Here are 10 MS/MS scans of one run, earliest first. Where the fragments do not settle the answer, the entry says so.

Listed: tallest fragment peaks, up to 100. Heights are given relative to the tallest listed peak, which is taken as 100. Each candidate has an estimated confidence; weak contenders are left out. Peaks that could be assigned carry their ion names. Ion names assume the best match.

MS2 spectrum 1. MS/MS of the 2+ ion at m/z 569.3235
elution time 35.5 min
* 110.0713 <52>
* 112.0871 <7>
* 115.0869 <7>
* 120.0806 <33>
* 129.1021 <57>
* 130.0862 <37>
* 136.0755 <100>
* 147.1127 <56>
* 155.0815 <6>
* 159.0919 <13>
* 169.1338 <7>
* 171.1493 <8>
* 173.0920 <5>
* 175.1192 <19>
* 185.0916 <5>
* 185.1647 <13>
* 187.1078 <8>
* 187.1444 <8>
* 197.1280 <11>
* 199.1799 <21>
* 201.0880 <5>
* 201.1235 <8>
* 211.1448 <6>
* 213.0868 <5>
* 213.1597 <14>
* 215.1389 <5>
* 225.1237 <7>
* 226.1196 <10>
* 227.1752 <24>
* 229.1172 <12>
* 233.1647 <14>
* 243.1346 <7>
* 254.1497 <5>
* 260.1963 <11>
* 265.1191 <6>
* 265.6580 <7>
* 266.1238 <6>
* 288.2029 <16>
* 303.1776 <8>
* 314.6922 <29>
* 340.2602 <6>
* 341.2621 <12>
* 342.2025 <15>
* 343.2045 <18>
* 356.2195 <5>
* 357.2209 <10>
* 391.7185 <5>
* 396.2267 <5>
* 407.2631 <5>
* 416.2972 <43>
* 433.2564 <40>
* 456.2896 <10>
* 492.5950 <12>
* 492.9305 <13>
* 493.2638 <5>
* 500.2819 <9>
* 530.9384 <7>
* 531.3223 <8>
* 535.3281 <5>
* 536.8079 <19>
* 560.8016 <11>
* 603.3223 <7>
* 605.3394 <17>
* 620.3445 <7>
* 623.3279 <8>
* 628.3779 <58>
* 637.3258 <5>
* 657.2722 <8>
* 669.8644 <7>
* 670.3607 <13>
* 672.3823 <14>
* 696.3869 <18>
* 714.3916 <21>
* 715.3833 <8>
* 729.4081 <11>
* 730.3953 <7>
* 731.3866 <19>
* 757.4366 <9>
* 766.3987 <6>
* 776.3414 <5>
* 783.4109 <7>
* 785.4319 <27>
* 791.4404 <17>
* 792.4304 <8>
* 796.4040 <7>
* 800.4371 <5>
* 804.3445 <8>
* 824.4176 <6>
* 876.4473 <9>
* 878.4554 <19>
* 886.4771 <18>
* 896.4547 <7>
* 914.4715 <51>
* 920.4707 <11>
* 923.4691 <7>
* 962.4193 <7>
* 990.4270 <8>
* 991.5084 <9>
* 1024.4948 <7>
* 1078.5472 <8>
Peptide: no reliable match

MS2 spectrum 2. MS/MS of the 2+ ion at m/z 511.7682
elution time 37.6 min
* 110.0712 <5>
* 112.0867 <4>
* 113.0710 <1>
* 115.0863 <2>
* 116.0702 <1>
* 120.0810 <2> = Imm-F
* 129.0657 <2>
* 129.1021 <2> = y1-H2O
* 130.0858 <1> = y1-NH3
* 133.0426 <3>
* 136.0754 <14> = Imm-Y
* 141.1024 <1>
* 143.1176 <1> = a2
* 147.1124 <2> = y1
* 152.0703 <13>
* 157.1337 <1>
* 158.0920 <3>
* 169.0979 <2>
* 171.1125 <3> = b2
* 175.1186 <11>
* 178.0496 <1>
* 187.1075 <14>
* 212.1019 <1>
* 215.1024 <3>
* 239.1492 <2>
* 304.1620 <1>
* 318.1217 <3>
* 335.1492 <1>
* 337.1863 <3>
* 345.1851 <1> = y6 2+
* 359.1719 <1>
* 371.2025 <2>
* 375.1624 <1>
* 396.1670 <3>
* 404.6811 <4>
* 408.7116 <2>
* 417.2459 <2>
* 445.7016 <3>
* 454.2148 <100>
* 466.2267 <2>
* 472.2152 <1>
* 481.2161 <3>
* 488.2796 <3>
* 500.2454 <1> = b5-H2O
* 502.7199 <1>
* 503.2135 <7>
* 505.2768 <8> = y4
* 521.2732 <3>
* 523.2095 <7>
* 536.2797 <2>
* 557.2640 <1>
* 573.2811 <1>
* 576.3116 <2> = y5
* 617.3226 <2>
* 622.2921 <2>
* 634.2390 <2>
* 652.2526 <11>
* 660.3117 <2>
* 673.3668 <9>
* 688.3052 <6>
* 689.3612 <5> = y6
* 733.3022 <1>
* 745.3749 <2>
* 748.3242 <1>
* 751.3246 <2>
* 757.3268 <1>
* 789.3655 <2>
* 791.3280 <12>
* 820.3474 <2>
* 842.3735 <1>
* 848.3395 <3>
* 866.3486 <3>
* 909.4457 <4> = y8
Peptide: IGYP(ox)APNFK (0.30); else something else (0.70)

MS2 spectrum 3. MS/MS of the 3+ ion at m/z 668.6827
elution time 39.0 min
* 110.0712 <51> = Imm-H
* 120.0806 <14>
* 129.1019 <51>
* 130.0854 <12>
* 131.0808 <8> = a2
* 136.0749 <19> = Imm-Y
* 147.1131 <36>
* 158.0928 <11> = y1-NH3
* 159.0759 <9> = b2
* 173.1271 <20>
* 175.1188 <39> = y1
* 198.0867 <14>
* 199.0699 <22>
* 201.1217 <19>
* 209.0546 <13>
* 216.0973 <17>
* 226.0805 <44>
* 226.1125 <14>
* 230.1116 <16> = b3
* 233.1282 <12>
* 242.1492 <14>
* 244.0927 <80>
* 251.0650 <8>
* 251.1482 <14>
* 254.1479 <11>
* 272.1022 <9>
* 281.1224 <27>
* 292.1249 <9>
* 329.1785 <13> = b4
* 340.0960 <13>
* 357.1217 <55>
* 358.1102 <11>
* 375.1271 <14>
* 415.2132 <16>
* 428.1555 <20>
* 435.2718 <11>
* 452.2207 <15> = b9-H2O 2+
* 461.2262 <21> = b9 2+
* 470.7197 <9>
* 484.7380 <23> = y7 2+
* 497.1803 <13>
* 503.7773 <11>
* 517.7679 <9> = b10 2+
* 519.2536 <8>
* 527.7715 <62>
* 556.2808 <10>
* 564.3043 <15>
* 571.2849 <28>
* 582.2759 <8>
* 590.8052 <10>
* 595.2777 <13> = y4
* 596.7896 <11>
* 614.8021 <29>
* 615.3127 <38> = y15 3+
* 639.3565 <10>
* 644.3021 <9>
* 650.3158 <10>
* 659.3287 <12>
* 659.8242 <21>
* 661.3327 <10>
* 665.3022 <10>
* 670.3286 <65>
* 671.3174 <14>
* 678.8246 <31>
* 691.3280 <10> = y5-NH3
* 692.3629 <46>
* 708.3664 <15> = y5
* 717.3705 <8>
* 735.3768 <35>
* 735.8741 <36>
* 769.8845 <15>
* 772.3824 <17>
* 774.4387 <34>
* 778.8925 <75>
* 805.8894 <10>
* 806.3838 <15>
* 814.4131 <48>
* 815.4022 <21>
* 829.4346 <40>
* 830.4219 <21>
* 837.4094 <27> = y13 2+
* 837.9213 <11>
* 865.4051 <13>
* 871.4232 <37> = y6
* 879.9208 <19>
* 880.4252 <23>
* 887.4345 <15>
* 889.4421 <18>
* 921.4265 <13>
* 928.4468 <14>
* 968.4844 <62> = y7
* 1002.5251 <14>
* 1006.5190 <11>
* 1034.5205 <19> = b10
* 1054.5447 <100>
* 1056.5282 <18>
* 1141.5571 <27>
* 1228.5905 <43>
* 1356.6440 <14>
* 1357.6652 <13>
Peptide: SAAVHRDPSLPYLEQYR as its M+2 isotope (0.90)
Elemental formula: C89H136N26O27; Bond coverage: 9 of 16; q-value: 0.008; Protein match: TBC1 domain family member 9B (Tbc1d9b, Q5SVR0); Protein's organism: Mus musculus

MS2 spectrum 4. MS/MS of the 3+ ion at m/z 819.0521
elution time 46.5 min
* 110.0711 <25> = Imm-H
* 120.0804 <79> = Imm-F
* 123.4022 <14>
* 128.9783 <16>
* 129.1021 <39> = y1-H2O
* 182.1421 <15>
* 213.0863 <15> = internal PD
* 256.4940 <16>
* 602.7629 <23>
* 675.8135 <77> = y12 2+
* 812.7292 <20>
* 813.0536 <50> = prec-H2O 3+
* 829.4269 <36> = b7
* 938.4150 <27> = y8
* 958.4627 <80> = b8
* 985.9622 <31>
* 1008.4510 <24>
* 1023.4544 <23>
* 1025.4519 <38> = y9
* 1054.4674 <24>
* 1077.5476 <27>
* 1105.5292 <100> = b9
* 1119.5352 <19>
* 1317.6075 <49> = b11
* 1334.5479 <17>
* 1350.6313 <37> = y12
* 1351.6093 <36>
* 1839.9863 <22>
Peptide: LRFPAEDEFPDLSSHNNHMAK (0.80); else LRFPAEDEFPDLSAHNNHM(ox)AK (0.10); else something else (0.10)

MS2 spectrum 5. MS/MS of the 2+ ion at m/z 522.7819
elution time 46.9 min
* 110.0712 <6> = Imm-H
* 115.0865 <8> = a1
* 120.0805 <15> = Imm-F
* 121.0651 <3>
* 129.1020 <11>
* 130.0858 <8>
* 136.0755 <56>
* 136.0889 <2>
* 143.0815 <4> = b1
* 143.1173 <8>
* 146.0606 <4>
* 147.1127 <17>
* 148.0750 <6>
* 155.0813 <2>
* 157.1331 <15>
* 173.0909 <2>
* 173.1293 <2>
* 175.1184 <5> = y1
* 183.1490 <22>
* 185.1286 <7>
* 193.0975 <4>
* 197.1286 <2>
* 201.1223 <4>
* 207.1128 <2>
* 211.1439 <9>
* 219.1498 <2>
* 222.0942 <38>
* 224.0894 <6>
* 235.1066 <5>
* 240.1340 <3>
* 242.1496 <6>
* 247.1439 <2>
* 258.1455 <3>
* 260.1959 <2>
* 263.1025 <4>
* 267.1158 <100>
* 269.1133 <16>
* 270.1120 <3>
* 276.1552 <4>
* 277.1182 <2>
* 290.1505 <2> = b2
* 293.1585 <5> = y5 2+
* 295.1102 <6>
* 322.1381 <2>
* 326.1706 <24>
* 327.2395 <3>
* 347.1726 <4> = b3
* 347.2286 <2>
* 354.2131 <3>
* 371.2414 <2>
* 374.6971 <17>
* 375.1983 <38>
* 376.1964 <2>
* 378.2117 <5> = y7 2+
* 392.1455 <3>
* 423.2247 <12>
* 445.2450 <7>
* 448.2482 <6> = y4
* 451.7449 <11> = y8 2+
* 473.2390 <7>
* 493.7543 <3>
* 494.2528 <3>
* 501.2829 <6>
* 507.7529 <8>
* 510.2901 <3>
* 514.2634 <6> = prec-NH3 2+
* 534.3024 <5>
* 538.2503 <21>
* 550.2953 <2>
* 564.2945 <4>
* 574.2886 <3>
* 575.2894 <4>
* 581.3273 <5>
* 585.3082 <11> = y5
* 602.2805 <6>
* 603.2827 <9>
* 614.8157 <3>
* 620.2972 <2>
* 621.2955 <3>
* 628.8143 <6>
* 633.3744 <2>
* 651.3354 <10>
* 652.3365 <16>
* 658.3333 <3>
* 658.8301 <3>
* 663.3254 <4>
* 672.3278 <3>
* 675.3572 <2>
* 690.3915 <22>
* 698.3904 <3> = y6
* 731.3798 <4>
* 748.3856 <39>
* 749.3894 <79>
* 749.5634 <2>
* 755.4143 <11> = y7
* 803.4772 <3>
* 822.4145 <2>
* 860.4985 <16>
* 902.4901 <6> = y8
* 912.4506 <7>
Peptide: (carb)-VFGLHSVSR (0.40); else something else (0.60)

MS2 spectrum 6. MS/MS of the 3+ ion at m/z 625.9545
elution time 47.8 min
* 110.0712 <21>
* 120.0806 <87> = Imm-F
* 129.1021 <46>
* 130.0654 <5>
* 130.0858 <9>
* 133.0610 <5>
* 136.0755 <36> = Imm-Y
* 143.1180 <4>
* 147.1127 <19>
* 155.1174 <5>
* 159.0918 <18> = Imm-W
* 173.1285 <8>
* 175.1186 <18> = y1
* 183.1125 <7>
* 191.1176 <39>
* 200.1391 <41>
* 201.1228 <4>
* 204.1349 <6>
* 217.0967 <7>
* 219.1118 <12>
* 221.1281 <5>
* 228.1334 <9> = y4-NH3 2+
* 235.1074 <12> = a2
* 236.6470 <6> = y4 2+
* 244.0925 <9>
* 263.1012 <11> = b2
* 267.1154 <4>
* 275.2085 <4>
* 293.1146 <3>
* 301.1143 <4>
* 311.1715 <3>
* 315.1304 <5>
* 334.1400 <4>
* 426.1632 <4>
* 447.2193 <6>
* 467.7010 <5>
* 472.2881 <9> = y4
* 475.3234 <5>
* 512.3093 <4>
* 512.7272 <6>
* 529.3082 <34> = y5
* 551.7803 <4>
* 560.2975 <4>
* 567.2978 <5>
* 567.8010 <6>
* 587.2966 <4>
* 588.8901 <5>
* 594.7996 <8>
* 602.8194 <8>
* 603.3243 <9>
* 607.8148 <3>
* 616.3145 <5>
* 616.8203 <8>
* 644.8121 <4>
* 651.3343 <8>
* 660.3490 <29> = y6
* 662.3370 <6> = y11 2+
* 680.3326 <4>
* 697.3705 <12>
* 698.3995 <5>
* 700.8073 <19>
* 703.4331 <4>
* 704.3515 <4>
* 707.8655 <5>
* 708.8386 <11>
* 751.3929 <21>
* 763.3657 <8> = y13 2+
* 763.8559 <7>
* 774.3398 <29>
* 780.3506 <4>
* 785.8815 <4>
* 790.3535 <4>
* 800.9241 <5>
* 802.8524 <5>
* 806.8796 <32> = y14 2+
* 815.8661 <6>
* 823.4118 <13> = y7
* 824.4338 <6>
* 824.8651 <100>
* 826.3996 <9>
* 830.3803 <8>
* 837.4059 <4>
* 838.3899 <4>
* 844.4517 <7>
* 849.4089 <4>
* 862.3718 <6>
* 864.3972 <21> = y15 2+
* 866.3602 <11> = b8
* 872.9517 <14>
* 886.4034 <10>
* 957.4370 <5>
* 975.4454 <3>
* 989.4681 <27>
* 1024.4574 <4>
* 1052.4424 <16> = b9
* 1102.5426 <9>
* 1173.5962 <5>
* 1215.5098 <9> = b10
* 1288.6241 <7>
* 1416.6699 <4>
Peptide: FDSSDRSAWYMGPVTR as its M+1 isotope (0.99)
Elemental formula: C82H119N23O26S; Bond coverage: 10 of 15; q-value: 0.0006; Protein match: Crk-like protein (Crkl, P47941); Protein's organism: Mus musculus

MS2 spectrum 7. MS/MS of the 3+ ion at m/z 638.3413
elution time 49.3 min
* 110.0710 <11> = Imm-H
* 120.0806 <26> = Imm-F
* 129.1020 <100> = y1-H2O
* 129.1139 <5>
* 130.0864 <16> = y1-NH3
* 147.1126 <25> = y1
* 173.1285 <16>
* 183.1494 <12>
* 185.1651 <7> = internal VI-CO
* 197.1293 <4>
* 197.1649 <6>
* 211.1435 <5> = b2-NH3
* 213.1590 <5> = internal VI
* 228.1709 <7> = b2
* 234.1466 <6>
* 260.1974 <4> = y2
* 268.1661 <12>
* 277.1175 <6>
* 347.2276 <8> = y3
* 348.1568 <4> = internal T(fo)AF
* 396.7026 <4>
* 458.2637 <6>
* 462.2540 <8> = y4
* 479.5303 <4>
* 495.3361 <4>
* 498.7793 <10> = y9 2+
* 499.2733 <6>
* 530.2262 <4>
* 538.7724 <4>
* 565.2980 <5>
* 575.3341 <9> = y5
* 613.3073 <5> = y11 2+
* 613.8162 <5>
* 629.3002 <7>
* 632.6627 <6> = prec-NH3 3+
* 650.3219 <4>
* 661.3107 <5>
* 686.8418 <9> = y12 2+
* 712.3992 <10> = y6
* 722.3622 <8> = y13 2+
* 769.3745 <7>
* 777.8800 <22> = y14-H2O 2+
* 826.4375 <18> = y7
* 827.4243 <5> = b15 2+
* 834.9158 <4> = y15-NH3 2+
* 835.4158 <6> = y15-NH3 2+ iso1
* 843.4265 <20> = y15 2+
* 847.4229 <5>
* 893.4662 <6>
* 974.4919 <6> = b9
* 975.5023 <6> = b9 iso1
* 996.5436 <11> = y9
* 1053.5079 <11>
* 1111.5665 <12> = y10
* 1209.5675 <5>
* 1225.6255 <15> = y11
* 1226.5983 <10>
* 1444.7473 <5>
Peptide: KVIT(fo)AFNDGLNHLDSLK (0.85); else something else (0.15)
Elemental formula: C85H137N23O27; Error: -1.8 ppm; Bond coverage: 14 of 16; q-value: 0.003

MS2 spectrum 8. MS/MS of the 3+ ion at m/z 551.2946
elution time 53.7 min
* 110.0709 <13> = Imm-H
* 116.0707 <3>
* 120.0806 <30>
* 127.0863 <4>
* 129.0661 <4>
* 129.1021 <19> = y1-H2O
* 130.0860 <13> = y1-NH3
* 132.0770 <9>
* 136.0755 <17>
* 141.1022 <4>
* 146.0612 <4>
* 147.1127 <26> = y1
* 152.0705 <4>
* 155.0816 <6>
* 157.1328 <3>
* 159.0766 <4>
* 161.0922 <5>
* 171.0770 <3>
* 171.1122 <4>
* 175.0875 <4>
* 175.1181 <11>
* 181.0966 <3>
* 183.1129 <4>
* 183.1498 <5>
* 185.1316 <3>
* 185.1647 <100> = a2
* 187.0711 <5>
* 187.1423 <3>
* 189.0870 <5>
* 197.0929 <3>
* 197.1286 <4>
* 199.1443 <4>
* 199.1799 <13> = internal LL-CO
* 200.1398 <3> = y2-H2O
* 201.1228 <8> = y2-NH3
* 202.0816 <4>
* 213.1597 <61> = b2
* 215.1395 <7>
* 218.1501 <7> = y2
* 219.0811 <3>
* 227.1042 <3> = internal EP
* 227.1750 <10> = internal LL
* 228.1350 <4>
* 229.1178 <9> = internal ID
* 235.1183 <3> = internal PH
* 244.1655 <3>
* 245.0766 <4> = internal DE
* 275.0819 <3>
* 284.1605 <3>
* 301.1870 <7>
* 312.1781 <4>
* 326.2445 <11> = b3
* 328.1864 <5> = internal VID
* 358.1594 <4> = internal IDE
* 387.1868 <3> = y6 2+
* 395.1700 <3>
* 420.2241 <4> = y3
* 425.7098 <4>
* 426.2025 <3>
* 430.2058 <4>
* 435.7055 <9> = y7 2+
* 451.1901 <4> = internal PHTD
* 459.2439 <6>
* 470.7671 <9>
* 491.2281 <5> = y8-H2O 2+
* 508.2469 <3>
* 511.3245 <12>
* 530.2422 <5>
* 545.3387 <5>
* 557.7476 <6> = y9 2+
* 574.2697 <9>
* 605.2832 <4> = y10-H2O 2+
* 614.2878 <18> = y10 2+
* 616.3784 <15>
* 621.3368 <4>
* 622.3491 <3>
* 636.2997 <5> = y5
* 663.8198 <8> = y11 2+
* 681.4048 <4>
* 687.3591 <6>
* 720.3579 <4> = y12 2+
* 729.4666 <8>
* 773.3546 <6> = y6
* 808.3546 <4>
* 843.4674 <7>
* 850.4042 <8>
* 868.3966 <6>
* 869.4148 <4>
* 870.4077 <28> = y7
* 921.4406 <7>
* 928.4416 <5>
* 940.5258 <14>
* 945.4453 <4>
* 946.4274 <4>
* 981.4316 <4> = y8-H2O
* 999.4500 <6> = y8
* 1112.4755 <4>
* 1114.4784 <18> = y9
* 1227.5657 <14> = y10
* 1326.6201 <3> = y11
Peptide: VLLVIDEPHTDW(ox)AK (0.90)
Elemental formula: C76H118N18O23; Error: +0.2 ppm; Bond coverage: 11 of 13; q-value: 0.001

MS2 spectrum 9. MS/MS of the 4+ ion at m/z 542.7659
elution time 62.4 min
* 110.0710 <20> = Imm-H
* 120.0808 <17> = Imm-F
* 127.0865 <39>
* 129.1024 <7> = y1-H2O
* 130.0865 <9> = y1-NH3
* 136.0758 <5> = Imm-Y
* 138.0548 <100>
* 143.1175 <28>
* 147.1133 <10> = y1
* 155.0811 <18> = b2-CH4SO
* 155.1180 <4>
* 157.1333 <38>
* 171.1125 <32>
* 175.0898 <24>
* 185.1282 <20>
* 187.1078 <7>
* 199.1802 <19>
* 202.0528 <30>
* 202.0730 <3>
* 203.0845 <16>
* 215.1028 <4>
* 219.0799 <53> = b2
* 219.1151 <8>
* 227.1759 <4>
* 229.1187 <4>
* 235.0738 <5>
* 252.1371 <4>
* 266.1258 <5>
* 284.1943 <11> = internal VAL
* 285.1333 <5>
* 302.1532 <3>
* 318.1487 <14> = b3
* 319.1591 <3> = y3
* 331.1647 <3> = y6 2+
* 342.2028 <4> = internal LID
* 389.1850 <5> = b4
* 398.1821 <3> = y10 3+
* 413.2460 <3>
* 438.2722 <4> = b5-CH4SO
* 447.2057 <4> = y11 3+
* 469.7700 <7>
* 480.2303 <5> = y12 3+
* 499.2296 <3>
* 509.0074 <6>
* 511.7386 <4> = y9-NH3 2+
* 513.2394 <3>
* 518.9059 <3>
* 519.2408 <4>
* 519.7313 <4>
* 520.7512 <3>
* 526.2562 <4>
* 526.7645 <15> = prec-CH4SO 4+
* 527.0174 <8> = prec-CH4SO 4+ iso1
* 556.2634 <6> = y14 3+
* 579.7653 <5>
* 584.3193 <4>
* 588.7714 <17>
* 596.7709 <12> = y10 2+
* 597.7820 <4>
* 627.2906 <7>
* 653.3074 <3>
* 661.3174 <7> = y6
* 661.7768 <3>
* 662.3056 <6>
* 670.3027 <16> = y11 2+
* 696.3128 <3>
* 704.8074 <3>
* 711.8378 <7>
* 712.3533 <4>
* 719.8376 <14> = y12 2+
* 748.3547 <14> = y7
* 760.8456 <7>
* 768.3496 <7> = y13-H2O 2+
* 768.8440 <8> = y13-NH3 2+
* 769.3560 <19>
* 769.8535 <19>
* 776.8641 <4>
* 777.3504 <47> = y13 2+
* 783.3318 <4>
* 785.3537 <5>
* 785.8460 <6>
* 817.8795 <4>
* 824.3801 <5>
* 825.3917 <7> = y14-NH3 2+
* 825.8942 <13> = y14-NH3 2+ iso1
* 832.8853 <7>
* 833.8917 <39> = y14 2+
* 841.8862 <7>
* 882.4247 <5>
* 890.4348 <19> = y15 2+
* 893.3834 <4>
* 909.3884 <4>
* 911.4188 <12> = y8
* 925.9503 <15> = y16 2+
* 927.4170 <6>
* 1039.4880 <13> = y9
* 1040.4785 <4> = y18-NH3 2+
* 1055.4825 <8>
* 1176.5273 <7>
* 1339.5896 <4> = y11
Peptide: AM(ox)VALIDVFH(ox)QYSGREGDK (0.55); else something else (0.45)

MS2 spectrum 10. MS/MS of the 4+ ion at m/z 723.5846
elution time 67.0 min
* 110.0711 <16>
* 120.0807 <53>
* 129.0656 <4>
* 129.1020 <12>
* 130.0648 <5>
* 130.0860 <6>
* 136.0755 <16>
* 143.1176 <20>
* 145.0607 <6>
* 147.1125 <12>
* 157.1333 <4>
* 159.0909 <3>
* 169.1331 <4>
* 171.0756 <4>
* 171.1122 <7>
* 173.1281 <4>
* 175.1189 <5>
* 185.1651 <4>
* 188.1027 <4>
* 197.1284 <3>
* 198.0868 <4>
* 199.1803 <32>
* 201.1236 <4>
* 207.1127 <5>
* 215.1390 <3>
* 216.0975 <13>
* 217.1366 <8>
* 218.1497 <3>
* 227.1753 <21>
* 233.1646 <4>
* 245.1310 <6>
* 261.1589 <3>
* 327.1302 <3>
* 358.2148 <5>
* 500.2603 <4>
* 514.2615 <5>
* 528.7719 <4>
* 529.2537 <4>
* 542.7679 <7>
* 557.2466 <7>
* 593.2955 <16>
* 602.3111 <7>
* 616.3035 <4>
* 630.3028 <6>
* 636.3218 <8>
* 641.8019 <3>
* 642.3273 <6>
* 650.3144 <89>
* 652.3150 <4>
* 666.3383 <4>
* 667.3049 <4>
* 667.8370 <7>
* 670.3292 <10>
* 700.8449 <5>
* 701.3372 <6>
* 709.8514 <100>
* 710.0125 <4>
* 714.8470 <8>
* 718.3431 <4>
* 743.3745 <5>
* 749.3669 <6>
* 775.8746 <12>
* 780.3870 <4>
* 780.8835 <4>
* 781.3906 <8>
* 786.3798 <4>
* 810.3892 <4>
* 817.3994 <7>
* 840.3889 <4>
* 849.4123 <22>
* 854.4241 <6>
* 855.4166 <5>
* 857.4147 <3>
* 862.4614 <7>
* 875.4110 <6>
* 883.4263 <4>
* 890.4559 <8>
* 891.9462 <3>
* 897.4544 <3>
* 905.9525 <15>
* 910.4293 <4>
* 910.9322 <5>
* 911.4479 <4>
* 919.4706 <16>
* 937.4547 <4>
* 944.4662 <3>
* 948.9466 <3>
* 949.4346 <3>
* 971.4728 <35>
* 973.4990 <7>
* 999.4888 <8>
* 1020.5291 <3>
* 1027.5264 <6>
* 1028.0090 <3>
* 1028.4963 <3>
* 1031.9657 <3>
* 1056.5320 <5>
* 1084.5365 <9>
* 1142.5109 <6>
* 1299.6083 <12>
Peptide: no reliable match

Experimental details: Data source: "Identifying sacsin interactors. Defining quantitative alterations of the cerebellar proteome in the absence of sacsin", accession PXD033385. The study covers Homo sapiens and Mus musculus. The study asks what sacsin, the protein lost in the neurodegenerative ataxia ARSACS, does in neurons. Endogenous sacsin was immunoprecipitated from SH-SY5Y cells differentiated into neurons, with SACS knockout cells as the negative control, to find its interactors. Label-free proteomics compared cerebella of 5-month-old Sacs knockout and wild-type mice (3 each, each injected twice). Experimental condition: strain: C57BL/6; material: cerebellum; genotype: wild type; extract: whole tissue lysate (8 M urea); method: Orbitrap Exploris 480. Enzyme used for proteolysis: trypsin. The experiment used HCD for fragmentation.